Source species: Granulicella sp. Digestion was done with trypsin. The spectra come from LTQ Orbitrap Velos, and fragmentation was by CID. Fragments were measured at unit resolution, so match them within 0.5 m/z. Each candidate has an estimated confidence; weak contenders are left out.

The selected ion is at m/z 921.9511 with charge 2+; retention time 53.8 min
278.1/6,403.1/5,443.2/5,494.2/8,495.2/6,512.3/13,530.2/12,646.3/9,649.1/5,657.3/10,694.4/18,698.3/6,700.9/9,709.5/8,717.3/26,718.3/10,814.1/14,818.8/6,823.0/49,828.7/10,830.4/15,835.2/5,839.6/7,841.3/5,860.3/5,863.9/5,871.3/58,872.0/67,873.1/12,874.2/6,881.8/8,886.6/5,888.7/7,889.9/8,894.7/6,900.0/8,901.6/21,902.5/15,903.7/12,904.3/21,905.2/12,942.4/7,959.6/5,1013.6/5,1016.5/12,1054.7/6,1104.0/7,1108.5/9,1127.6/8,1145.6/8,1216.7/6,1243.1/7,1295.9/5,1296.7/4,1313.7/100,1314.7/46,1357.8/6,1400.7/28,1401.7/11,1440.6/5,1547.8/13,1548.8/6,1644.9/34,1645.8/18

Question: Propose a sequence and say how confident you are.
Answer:
1) TPPFSPAEDAIANEEVR [99%]

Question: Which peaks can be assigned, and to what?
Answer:
m/z 278.1: b3-H2O
m/z 403.1: y3
m/z 443.2: b4
m/z 512.3: b5-H2O
m/z 530.2: b5
m/z 646.3: y5
m/z 657.3: y12^2
m/z 698.3: b7
m/z 700.9: y13^2
m/z 717.3: y6
m/z 718.3: y6 isotope
m/z 814.1: y15-H2O^2
m/z 823.0: y15^2
m/z 830.4: y7
m/z 871.3: y16^2
m/z 901.6: y8
m/z 902.5: y8 isotope
m/z 942.4: b9
m/z 1013.6: b10
m/z 1016.5: y9
m/z 1108.5: b11-H2O
m/z 1127.6: y10-H2O
m/z 1145.6: y10
m/z 1216.7: y11
m/z 1313.7: y12
m/z 1314.7: y12 isotope
m/z 1400.7: y13
m/z 1401.7: y13 isotope
m/z 1440.6: b14
m/z 1547.8: y14
m/z 1548.8: y14 isotope
m/z 1644.9: y15
m/z 1645.8: y15 isotope

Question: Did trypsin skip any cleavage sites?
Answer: Count: 0.

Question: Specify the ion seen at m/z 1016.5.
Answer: m/z 1016.5 is assigned as y9, that is, the last 9 residues (DAIANEEVR), charge 1+.